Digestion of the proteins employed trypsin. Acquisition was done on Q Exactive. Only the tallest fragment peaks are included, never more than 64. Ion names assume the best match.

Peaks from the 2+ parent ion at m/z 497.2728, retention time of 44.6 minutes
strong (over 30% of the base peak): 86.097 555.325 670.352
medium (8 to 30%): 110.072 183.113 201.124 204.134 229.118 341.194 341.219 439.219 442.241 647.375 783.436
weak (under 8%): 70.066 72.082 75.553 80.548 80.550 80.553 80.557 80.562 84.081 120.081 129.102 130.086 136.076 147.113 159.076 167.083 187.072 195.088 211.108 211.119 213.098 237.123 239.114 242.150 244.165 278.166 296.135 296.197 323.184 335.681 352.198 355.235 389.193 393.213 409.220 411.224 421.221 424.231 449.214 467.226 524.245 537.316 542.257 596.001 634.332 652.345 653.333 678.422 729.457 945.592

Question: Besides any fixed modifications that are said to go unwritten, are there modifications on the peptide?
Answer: Yes. To be listed: cyclisation to pyroglutamate on the N-terminus.

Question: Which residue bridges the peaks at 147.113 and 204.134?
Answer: A difference of 57.021 is observed; it matches glycine (G), residue mass 57.021.

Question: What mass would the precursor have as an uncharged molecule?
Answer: The neutral mass is 992.531 Da, from (m/z − 1.00728) × 2.

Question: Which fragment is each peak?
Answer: 147.11 [y1 +K]; 204.13 [y2 +G]; 341.19 [y3 +H]; 442.24 [y4 +T]; 555.33 [y5 +L]; 278.17 [y5++]; 670.35 [y6 +D]; 335.68 [y6++]; 783.44 [y7 +L]; 211.11 [b2 +(pyro)-QV]; 439.22 [b4 +LD]; 129.10 [y1-H2O]; 130.09 [y1-NH3]; 323.18 [y3-H2O]; 424.23 [y4-H2O]; 537.32 [y5-H2O]; 652.35 [y6-H2O]; 653.33 [y6-NH3]; 183.11 [a2]; 296.20 [a3]; 411.22 [a4]; 195.09 [HG internal]; 201.12 [LD-CO internal]; 211.12 [TH-CO internal]; 229.12 [LD internal]; 239.11 [TH internal]; 296.14 [THG internal]; 352.20 [LTH internal]; 409.22 [LTHG internal]; 467.23 [DLTH internal]; 72.08 [immonium V]; 84.08 [immonium K-NH3]; 86.10 [immonium L/I]; 110.07 [immonium H]

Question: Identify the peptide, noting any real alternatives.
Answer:
  (pyro)-QVLDLTHGK	very high

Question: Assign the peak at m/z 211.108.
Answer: It is b2 at m/z 211.108: the first 2 residues (QV), charge 1+.

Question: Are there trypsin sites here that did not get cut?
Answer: No missed cleavages.

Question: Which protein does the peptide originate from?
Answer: NADP-dependent alcohol dehydrogenase (HMPREF9195_02200, A0AA87TDY3, Treponema medium), residues 172 to 180; the same sequence is also encoded elsewhere (other genes: 1).

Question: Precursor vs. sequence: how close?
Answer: The calculated m/z equals 497.2718; accordingly, the error equals +2.0 ppm.